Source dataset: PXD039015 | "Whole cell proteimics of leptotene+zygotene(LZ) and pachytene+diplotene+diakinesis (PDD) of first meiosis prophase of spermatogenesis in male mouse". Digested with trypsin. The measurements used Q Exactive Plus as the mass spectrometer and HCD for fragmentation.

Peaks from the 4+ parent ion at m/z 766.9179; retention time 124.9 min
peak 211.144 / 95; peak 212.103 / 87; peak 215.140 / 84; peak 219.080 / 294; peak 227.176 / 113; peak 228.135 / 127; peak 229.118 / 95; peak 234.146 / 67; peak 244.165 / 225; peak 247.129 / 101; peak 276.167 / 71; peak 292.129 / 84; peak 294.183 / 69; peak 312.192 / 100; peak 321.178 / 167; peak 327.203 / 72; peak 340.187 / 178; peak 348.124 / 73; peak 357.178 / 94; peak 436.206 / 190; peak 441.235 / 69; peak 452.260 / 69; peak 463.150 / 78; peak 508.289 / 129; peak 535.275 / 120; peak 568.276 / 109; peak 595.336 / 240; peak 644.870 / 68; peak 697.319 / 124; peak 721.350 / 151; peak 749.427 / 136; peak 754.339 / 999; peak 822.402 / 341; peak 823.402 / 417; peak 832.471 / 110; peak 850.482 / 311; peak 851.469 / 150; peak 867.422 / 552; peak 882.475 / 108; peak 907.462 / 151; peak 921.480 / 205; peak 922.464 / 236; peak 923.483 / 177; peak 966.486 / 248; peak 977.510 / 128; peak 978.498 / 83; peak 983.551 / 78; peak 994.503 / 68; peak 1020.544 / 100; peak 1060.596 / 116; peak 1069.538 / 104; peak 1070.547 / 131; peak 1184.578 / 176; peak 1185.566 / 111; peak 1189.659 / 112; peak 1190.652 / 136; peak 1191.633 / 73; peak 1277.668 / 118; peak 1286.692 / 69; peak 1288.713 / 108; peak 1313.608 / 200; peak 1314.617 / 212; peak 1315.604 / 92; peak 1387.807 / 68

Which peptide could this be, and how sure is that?
ALSHVLQTPIEVVQANSPTIVIGEEYTR
Certainty: firm

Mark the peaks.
[(276.167, "y2"), (568.276, "y4"), (697.319, "y5"), (754.339, "y6"), (867.422, "y7"), (966.486, "y8"), (1277.668, "y11"), (508.289, "b5"), (749.427, "b7"), (850.482, "b8"), (1060.596, "b10"), (1189.659, "b11"), (595.336, "b11++"), (1288.713, "b12"), (644.870, "b12++"), (1387.807, "b13"), (994.503, "y18-NH3++"), (832.471, "b8-H2O"), (244.165, "a3"), (294.183, "int TPI-H2O"), (312.192, "int TPI"), (327.203, "int VVQ"), (340.187, "int PIE"), (441.235, "int TPIE"), (1190.652, "b11 13C")]
Likely also present: SMEDFVTWVDSSK, charge 2, m/z 765.85; its peaks: b2 219.080, y2 234.146, y3 321.178, b3 348.124, y4 436.206, b4 463.150, y5 535.275, y6 721.350, y7 822.402